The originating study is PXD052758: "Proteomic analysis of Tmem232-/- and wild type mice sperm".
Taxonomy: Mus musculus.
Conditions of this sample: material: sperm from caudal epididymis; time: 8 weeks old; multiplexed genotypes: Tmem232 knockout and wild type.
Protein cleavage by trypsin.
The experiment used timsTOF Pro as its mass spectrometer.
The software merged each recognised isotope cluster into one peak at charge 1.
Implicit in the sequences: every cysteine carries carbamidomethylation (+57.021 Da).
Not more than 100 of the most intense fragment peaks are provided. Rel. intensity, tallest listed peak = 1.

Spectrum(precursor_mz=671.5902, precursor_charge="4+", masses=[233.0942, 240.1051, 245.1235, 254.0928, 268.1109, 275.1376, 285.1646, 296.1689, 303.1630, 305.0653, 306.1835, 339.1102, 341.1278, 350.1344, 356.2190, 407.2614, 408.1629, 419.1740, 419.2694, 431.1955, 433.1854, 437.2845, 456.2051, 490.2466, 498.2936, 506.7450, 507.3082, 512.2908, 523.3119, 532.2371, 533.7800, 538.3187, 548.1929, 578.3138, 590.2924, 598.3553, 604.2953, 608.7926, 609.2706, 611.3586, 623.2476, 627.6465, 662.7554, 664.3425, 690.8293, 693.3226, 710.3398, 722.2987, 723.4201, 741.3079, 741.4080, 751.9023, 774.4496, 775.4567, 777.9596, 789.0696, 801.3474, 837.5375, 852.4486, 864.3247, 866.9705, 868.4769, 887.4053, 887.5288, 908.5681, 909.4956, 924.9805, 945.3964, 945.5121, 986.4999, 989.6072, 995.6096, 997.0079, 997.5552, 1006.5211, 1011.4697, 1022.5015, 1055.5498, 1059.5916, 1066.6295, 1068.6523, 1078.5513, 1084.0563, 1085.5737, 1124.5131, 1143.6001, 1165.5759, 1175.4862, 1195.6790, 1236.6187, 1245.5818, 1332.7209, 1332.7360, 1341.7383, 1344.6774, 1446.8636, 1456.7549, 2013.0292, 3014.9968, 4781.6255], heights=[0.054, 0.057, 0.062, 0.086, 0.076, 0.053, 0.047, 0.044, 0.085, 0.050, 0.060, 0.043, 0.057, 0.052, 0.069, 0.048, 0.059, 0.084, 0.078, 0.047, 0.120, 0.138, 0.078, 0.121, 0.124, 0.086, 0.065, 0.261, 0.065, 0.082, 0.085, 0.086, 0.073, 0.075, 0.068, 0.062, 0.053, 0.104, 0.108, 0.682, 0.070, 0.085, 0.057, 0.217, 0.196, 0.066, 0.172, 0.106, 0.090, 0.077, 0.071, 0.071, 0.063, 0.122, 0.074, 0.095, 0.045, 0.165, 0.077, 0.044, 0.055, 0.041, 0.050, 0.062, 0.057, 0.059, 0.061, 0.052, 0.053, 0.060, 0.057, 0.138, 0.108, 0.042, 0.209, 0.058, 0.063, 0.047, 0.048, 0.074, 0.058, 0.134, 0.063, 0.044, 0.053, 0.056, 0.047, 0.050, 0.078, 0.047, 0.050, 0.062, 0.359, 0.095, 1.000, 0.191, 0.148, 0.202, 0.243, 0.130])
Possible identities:
#1 VLSGCGVYDGTEIHEASAILVHLSR - 0.99
Formula: C116H187N33O38S
Precursor mass error: -4.4 ppm
Intensity explained: 26%
Bond coverage: 12 of 24
Peptide ends: one end was not made by the enzyme
Residues the ladder does not order: V1-C5, V7-D9, G10-E12, H22-R25
Peak annotations:
* 245.12 = y2-NH3
* 306.18 = y5++
* 356.22 = y10+++
* 419.27 = y7++
* 498.29 = y9++
* 512.29 = y4
* 578.31 = y16+++
* 611.36 = y5
* 723.42 = y13++
* 837.54 = y7
* 866.97 = y16++
* 908.57 = y8
* 995.61 = y9
* 997.01 = y18-H2O++
* 1055.55 = y19++
* 1066.63 = y10
* 1084.06 = y20++
* 1195.68 = y11
* 1332.74 = y12